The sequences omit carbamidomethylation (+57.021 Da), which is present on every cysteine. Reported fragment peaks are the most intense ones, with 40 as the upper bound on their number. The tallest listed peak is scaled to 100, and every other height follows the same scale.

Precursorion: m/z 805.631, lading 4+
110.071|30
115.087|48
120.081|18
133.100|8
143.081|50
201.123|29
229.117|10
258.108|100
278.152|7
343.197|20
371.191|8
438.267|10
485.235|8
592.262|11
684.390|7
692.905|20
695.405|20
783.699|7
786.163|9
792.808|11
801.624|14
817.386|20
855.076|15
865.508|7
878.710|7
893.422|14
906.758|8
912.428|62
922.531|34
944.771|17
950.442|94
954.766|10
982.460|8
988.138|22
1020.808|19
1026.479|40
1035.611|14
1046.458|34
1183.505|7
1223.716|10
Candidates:
1) AADLNGDLTATREEFTAFLHPEEFEHMK (90%)
PTMs: none; Molecular formula: C142H211N37O47S; Bond coverage: 11 of 27; Source protein: Reticulocalbin-1 (RCN1, Q15293); Position in protein: 177-204; Organism: Homo sapiens; Precursor neutral mass: 3218.495 Da; Residues the ladder does not order: A10-L19, P21-H26, M27-K28
Ion assignments: 278.15 y2, 1046.46 y8, 592.26 y9²⁺, 783.70 y19³⁺, 817.39 y20³⁺, 855.08 y21³⁺, 893.42 y22³⁺, 912.43 y23³⁺, 950.44 y24³⁺, 988.14 y25³⁺, 1026.48 y26³⁺, 143.08 b2, 258.11 b3, 371.19 b4, 485.24 b5, 115.09 a2, 343.20 a4, 201.12 internal DL-CO, 229.12 internal DL, 110.07 Imm-H, 120.08 Imm-F

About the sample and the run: The sample was prepared from Homo sapiens. Recorded for this sample: material: cells; strain: 143B.TK- and its rho0 derivative (mixed); method: SILAC labelling, Q Exactive; silac mix: rho0 cells versus parental 143B.TK- cells; fraction: pH 4. The digest was prepared with trypsin. The fragments were produced by HCD.